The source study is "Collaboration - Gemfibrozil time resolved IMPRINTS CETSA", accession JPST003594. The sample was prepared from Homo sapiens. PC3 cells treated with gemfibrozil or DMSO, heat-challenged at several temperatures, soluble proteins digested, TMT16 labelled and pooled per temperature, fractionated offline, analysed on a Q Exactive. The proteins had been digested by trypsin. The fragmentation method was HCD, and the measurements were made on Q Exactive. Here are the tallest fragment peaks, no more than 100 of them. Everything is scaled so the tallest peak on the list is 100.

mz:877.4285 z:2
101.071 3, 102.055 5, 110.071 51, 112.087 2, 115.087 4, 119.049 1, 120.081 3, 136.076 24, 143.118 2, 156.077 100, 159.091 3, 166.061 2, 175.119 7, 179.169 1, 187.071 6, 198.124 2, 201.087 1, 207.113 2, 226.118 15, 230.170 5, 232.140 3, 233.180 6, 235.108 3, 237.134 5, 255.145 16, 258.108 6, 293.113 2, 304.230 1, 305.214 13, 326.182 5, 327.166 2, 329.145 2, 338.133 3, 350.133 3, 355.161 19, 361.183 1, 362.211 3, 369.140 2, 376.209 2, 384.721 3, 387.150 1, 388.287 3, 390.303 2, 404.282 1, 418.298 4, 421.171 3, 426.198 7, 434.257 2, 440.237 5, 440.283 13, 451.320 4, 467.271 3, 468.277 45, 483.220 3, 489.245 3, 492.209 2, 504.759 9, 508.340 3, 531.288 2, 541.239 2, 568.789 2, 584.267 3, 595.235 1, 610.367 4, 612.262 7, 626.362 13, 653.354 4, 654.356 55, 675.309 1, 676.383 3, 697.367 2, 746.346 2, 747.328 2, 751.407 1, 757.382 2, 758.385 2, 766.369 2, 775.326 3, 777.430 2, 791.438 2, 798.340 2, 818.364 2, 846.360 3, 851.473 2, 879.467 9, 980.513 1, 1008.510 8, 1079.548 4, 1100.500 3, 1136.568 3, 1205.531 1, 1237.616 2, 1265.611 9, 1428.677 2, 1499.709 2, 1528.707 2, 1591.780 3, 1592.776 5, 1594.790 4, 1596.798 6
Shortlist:
1. (tmtpro)-YWPQEAGEYAVH: 99%
Modified residues: a TMTpro tag on the N-terminus | Formula: C76[13C]7H113N17[15N]2O23 | Precursor mass error: -0.4 ppm | Intensity explained: 77% | Cleavages seen: 11 of 11 | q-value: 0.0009 | From protein: Filamin-A (FLNA, P21333) | Neutral mass: 1752.842 Da | Specificity: one end was not made by the enzyme
Identified fragments: immonium Q (101.07), immonium E (102.06), immonium H (110.07), immonium Y (136.08), y1+ (156.08), immonium W (159.09), int(GE) (187.07), int(PQ-CO) (198.12), int(EA) (201.09), int(YA-CO) (207.11), int(PQ) (226.12), int(YA) (235.11), y2-H2O+ (237.13), y2+ (255.15), int(QE) (258.11), int(EY) (293.11), cleaved tag (305.21), y3+ (326.18), int(QEA) (329.15), int(GEY) (350.13), int(PQE) (355.16), int(EAGE) (387.15), int(AGEY) (421.17), int(PQEA) (426.20), a1+ (440.28), b1+ (468.28), int(PQEAG) (483.22), y4+ (489.25), int(WPQE) (541.24), int(PQEAGE) (612.26), a2+ (626.36), b2+ (654.36), y6+ (675.31), y7+ (746.35), b3+ (751.41), a4+ (851.47), b4+ (879.47), a5+ (980.51), b5+ (1008.51), b6+ (1079.55), y10+ (1100.50), b7+ (1136.57), a8+ (1237.62), b8+ (1265.61), b9+ (1428.68), b10+ (1499.71)